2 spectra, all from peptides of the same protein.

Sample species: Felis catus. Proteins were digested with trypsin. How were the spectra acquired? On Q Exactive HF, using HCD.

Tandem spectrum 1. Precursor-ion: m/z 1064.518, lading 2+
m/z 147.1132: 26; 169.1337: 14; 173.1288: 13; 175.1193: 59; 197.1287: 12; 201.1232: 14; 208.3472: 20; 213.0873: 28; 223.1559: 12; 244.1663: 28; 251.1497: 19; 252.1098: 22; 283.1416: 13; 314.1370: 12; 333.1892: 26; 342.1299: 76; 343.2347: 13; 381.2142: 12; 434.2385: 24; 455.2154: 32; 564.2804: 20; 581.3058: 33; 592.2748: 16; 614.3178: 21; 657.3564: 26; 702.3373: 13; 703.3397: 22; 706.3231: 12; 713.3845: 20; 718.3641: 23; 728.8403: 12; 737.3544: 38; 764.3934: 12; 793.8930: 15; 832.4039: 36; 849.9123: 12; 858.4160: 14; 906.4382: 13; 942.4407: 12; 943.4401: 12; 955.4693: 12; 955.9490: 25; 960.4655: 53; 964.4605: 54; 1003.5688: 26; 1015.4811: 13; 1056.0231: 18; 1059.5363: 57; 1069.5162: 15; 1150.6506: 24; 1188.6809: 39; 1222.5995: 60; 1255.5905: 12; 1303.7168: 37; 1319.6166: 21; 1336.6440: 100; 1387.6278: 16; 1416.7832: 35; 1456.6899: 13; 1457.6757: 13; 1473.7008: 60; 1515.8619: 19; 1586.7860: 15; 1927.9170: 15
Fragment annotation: 175.1193 is y1 | 333.1892 is y3 | 434.2385 is y4 | 581.3058 is y5 | 718.3641 is y6 | 832.4039 is y7 | 960.4655 is y8 | 1059.5363 is y9 | 1222.5995 is y10 | 1336.6440 is y11 | 1473.7008 is y12 | 737.3544 is y12++ | 1586.7860 is y13 | 793.8930 is y13++ | 858.4160 is y14++ | 1927.9170 is y16 | 964.4605 is y16++ | 201.1232 is b2 | 906.4382 is b8 | 564.2804 is y5-NH3 | 943.4401 is y8-NH3 | 1319.6166 is y11-NH3 | 728.8403 is y12-NH3++ | 849.9123 is y14-NH3++ | 955.9490 is y16-NH3++ | 173.1288 is a2 | 213.0873 is internal PD | 223.1559 is internal LH-CO | 251.1497 is internal LH | 252.1098 is internal HN | 314.1370 is internal TPD | 342.1299 is internal PDE | 455.2154 is internal PDEL | 592.2748 is internal PDELH
Assignment: VTPDELHNYVQNHFTSAR
Confidence: near certain, 99%
Lower-ranked matches: nothing close

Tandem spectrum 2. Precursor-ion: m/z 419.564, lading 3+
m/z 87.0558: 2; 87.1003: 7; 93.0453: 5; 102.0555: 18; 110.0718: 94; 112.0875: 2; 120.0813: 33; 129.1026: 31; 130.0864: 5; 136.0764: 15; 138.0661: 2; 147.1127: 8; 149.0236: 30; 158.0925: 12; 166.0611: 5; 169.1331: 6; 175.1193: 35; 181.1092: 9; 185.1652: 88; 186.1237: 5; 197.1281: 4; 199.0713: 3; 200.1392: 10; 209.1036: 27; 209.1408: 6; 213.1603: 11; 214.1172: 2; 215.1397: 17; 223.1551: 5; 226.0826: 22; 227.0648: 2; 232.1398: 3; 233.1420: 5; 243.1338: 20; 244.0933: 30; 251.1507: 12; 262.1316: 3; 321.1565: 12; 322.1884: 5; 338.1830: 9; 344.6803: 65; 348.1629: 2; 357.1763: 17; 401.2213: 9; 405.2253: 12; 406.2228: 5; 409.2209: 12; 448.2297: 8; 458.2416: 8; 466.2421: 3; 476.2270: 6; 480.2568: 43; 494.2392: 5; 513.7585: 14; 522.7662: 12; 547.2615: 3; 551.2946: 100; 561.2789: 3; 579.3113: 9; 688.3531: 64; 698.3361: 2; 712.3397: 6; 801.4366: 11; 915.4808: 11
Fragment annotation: 175.1193 is y1 | 338.1830 is y2 | 409.2209 is y3 | 480.2568 is y4 | 551.2946 is y5 | 688.3531 is y6 | 344.6803 is y6++ | 801.4366 is y7 | 401.2213 is y7++ | 915.4808 is y8 | 458.2416 is y8++ | 522.7662 is y9++ | 579.3113 is y10++ | 213.1603 is b2 | 158.0925 is y1-NH3 | 321.1565 is y2-NH3 | 513.7585 is y9-H2O++ | 185.1652 is a2 | 181.1092 is internal HA-CO | 209.1036 is internal HA | 214.1172 is internal AAA | 215.1397 is internal IE-CO | 223.1551 is internal LH-CO | 226.0826 is internal EN-H2O | 243.1338 is internal IE | 244.0933 is internal EN | 251.1507 is internal LH | 322.1884 is internal LHA | 357.1763 is internal IEN | 494.2392 is internal ENLH | 87.0558 is immonium N | 102.0555 is immonium E | 110.0718 is immonium H | 112.0875 is immonium R-NH3 | 136.0764 is immonium Y
Assignment: VIENLHAAAYR
Confidence: near certain, 99%
Lower-ranked matches: nothing close

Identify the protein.
Ubiquinol-cytochrome c reductase core protein 2 (UQCRC2, A0ABI7YQ76).

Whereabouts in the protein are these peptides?
VIENLHAAAYR (173-183), VTPDELHNYVQNHFTSAR (200-217).

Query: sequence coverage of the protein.
29 of 453 residues, which is 6%.